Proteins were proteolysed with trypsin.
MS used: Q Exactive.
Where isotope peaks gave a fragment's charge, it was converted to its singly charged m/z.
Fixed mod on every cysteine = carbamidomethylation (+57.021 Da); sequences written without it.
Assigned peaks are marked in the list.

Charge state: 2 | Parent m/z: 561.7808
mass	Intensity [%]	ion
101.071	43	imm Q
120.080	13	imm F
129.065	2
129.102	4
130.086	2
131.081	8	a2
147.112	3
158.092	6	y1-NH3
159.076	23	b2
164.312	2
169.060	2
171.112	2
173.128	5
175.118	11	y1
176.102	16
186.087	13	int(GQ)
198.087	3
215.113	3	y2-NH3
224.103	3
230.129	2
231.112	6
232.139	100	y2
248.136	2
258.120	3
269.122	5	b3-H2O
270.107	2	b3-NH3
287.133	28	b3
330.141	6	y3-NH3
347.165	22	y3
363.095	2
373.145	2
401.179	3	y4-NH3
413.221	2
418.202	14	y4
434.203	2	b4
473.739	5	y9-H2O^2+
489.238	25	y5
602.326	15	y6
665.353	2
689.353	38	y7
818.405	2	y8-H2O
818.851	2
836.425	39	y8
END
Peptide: TGQFSLAAN[+0.9840]GR, 99%
Mods: deamidation on N9; Molecular formula: C47H75N15O17; Monoisotopic mass: 1121.5465 Da; Intensity explained: 87%; Bond coverage: 9 of 10; Residues the ladder does not order: T1-G2